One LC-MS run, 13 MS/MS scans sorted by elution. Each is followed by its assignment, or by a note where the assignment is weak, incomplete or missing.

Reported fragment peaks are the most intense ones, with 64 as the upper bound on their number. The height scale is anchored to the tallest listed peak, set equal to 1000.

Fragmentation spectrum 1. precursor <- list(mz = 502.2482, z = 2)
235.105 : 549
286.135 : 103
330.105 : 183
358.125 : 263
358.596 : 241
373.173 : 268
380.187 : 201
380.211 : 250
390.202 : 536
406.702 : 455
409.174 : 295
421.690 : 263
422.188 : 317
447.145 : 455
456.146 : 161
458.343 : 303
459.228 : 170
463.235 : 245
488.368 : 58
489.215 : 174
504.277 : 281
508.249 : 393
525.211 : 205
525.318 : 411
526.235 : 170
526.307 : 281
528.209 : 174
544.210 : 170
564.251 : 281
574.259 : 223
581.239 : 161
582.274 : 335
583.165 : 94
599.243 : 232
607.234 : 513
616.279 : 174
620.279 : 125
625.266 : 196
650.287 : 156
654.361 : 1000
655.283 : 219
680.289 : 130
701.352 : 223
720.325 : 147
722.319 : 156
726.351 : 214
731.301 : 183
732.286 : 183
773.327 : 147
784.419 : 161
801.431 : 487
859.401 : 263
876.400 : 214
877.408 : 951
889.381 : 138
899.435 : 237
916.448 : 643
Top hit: SDFEQIHK
Assignment confidence: 0.90
Other contenders: nothing close
Theoretical neutral mass: 1002.4771 Da | Error: +4.8 ppm | Intensity explained: 18% | Organism: Flavobacterium johnsoniae | Neutral mass: 1002.482 Da | Residues whose order the peaks leave open: S1-D2, H7-K8
Matched peaks: 654.36 is y5, 607.23 is b5, 801.43 is y6, 525.32 is y4, 899.44 is y7-NH3, 720.33 is b6

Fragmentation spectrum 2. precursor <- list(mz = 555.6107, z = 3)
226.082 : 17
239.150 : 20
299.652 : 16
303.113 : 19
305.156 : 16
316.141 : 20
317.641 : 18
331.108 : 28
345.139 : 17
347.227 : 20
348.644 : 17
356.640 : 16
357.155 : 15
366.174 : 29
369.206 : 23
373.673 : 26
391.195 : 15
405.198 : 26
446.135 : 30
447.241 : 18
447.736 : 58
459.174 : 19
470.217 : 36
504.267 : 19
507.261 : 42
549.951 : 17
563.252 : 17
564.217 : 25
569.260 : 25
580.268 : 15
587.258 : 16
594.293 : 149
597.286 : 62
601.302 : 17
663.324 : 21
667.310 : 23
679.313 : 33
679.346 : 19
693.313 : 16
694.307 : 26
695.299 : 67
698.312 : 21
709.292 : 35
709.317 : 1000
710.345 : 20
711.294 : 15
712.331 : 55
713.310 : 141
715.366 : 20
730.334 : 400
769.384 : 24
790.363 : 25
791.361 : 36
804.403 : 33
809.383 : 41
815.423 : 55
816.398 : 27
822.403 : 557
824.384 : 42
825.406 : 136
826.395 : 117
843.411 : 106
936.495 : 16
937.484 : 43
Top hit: no reliable match
Neutral mass: 1663.810 Da

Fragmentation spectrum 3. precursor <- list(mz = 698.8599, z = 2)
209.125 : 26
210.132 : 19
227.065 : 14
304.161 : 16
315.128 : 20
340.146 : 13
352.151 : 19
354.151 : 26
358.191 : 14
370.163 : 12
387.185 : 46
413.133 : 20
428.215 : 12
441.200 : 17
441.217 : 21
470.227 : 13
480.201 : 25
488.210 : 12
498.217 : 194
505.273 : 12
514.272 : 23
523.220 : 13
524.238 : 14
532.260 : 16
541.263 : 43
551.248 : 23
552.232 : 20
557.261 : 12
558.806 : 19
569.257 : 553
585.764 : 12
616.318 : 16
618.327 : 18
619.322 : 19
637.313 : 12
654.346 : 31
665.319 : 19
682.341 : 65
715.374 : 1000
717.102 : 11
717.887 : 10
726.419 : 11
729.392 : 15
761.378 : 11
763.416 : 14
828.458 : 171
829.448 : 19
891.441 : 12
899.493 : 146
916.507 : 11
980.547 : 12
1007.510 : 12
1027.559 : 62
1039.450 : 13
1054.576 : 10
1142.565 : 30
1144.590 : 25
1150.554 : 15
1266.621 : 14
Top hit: no confident match
Neutral mass: 1395.705 Da

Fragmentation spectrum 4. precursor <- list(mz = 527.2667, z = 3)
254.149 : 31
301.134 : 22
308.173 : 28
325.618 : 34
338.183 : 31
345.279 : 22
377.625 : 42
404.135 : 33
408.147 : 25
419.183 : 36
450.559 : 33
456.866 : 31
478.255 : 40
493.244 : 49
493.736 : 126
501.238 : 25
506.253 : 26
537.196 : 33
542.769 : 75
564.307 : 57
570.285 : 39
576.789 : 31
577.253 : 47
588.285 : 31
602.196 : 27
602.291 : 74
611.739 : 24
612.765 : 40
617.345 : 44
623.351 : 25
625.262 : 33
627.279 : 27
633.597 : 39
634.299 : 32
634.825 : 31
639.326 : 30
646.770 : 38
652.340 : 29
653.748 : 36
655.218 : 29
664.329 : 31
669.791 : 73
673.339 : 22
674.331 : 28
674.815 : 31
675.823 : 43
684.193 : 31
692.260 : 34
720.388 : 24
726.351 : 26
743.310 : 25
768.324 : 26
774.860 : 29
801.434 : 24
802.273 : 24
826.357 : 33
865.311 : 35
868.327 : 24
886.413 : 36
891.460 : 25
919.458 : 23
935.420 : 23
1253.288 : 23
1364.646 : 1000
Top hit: no confident match
Neutral mass: 1578.778 Da

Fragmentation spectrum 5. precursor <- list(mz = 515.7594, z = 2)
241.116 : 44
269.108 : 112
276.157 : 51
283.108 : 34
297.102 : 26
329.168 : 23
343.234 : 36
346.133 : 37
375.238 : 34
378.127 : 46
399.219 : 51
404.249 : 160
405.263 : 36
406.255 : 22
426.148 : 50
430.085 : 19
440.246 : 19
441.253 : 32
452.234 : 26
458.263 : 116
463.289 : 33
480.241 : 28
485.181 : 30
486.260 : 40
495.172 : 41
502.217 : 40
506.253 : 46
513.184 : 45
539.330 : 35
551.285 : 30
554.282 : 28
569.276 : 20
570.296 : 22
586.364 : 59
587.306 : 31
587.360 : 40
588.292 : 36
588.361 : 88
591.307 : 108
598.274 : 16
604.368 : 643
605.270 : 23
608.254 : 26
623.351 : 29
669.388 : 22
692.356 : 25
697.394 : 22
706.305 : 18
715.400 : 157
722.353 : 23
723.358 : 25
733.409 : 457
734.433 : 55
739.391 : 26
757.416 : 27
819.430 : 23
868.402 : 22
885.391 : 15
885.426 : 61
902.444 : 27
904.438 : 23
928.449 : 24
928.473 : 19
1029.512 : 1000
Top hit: none found
Neutral mass: 1029.504 Da

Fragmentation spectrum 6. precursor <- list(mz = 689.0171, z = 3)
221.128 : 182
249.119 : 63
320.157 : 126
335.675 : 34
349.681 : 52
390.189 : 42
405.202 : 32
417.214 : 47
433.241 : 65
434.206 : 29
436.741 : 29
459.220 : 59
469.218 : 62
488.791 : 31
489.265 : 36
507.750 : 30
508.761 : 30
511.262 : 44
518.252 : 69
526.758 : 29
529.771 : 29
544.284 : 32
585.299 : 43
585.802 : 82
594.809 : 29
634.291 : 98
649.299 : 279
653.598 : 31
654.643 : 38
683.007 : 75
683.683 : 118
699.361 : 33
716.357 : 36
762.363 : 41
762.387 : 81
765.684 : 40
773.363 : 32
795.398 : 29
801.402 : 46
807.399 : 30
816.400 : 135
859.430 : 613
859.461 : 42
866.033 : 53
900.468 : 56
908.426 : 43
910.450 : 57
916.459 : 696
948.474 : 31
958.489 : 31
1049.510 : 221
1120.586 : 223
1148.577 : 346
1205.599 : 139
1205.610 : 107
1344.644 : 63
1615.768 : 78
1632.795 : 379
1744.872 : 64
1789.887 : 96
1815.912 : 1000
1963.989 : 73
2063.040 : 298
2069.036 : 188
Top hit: no reliable match
Neutral mass: 2064.029 Da
Seems to contain ions of: TFAIPHGGGGPGVGPIC(+57.02)VNEK, charge 3, m/z 688.68; its peaks: 489.27 is y4, 649.30 is y5, 859.43 is y7, 916.46 is y8, 1049.51 is b12, 1205.61 is b14, 1744.87 is y18, 1815.91 is y19

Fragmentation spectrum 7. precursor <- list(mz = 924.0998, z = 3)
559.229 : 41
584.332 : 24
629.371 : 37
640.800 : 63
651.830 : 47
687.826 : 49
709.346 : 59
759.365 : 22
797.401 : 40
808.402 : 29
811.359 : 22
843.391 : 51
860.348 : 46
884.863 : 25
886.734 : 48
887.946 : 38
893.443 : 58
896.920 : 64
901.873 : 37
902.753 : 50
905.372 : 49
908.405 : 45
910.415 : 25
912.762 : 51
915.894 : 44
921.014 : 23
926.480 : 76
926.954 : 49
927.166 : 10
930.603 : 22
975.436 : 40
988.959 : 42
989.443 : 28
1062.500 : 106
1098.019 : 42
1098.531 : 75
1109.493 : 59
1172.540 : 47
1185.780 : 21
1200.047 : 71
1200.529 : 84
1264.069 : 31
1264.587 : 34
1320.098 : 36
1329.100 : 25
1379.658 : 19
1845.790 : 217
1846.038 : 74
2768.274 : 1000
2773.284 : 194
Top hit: no reliable match
Neutral mass: 2769.278 Da

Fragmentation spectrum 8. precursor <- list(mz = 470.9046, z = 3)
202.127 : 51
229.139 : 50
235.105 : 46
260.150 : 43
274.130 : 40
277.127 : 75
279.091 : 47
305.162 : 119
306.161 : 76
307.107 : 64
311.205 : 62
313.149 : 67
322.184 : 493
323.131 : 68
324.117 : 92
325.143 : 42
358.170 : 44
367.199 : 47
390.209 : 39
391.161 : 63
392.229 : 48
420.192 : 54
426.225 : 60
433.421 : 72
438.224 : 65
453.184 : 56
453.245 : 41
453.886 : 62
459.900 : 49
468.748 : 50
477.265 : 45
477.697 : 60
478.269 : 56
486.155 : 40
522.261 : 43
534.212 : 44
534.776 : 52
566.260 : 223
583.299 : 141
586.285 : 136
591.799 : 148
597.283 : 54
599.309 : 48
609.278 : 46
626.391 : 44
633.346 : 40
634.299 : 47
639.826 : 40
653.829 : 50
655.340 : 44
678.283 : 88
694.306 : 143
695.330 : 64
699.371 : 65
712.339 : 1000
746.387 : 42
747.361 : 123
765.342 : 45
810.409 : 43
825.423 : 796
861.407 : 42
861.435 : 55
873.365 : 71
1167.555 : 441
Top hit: not identified
Neutral mass: 1409.692 Da

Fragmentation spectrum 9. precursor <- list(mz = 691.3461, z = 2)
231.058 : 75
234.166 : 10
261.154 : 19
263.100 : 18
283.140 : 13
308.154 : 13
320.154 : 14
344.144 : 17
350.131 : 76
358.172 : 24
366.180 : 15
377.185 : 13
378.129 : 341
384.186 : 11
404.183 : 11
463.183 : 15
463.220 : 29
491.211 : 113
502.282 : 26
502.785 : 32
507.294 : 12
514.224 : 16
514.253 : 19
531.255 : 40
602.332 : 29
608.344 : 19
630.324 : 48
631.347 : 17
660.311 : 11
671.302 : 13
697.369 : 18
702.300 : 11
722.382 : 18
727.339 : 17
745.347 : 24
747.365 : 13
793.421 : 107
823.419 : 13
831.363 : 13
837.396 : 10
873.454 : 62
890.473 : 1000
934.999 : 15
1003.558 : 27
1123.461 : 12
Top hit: DDFLPANTFVNK with an M+1 precursor
Assignment confidence: 0.90
Other contenders: nothing close
Theoretical neutral mass: 1379.6721 Da | Intensity explained: 84% | Neutral mass: 1380.678 Da (M+1 peak) | Residues whose order the peaks leave open: F9-V10, N11-K12
Matched peaks: 890.47 is y8, 378.13 is b3, 491.21 is b4, 793.42 is y7, 350.13 is a3, 231.06 is b2, 873.45 is y8-NH3, 630.32 is internal-PANTFV, 531.26 is internal-PANTF, 502.79 is y9^2+ iso1, 463.22 is a4, 1003.56 is y9, 502.28 is y9^2+, 261.15 is y2, 608.34 is y5, 263.10 is internal-DF, 722.38 is y6, 283.14 is internal-PAN, 507.29 is y4, 384.19 is internal-PANT

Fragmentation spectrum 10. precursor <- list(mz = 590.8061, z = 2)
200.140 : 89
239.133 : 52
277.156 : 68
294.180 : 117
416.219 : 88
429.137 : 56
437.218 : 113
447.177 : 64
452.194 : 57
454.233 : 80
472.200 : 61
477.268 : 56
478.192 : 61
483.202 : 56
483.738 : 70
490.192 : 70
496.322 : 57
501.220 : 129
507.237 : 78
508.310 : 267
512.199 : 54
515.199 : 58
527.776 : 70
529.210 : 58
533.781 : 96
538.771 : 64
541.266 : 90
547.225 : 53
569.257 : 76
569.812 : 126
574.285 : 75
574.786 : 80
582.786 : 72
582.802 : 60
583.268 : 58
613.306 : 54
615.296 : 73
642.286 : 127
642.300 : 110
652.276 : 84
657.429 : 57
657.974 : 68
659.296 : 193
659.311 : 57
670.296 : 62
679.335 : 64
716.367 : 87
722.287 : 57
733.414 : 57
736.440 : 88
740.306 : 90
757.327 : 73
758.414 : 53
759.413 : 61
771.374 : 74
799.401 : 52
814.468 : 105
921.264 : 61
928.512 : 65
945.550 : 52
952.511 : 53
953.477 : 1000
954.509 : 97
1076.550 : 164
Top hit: unassigned
Neutral mass: 1179.598 Da

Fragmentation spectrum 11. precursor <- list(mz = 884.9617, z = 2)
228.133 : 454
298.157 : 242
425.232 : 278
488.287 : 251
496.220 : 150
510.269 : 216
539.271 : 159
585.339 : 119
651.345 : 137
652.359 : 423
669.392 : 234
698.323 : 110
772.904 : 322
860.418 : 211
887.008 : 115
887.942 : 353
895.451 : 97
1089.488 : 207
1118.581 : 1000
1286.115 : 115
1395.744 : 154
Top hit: NIFLYPDLVEFKDR
Assignment confidence: 0.60
Other contenders: nothing close
Neutral mass: 1767.909 Da
Matched peaks: 1118.58 is y9, 228.13 is b2, 488.29 is b4, 651.35 is b5

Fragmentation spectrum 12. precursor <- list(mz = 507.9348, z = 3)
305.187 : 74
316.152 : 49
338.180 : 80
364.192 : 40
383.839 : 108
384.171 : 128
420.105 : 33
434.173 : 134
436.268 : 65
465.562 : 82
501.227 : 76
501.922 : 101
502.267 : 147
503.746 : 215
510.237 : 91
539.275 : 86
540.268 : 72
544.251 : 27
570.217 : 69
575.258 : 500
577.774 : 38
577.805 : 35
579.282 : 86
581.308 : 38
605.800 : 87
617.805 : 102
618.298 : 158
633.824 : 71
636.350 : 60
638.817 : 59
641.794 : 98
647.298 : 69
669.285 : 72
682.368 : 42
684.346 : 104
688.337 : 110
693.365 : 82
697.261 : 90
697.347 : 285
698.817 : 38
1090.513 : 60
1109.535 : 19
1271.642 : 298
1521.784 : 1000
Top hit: not identified
Neutral mass: 1520.783 Da

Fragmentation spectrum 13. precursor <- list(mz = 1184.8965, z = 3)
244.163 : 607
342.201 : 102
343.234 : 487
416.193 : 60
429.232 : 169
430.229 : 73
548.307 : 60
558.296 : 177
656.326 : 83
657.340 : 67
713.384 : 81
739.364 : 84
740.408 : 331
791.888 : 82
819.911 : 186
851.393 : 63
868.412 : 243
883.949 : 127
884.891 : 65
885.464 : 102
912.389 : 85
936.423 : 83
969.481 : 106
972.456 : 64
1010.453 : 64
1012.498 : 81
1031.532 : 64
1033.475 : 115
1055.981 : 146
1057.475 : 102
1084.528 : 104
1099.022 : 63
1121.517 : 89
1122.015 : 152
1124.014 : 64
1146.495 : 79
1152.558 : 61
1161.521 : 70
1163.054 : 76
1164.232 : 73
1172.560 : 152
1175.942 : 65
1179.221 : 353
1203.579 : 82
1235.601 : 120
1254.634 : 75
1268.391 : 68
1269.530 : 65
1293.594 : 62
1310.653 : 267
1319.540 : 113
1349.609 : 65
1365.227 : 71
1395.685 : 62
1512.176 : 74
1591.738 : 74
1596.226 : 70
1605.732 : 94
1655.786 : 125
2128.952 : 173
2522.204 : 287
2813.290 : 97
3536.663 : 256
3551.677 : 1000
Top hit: no reliable match
Neutral mass: 3551.668 Da
Seems to contain ions of: DLLSFYEYDGDNGPVVQGSALGGLNNDPNWVPK, charge 3, m/z 1184.23; its peaks: 244.16 is y2, 342.20 is b3, 343.23 is y3, 429.23 is b4, 739.36 is b6, 740.41 is y6, 868.41 is b7, 969.48 is y8, 1146.50 is b9, 1310.65 is y12

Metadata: The biological source of the sample is Flavobacterium johnsoniae. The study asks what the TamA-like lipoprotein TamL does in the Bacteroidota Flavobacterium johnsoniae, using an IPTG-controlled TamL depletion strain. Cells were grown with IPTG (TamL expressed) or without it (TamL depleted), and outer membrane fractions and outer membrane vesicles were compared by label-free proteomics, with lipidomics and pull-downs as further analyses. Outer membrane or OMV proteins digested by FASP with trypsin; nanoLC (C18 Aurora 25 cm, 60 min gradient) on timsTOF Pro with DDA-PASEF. Experimental condition: medium: CYE medium. The peptides come from proteins digested with trypsin. Which instrument? timsTOF Pro.